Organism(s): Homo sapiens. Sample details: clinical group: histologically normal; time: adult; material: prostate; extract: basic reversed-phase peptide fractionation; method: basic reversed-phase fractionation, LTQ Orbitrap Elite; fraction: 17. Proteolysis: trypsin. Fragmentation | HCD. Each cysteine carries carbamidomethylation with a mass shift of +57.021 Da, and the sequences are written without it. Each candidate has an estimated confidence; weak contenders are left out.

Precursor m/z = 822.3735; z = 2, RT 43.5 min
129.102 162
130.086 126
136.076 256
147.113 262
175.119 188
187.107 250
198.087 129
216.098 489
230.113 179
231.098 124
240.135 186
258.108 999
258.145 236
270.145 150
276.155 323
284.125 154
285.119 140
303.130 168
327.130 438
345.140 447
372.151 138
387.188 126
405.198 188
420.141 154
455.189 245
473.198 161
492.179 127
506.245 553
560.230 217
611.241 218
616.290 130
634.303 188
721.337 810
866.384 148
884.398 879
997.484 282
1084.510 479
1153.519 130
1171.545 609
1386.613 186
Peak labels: 147.113 -> y1 +K, 276.155 -> y2 +E, 405.198 -> y3 +E, 506.245 -> y4 +T, 634.303 -> y5 +Q, 721.337 -> y6 +S, 884.398 -> y7 +Y, 997.484 -> y8 +I, 1084.510 -> y9 +S, 1171.545 -> y10 +S, 258.108 -> b2 +(+43.01)-DV, 345.140 -> b3 +S, 473.198 -> b4 +Q, 560.230 -> b5 +S, 129.102 -> y1-H2O, 130.086 -> y1-NH3, 258.145 -> y2-H2O, 387.188 -> y3-H2O, 616.290 -> y5-H2O, 866.384 -> y7-H2O, 327.130 -> b3-H2O, 455.189 -> b4-H2O, 230.113 -> a2, 187.107 -> int. VS, 198.087 -> int. SQ-H2O, 216.098 -> int. SQ, 231.098 -> int. TE, 285.119 -> int. SQS-H2O, 303.130 -> int. SQS, 136.076 -> imm Y
Peptide matches:
1. (+43.01)-DVSQSSIYSQTEEK, 0.99
Theoretical neutral mass: 1642.7322 Da; Organism: Homo sapiens; Stretches of unproven order: D1-V2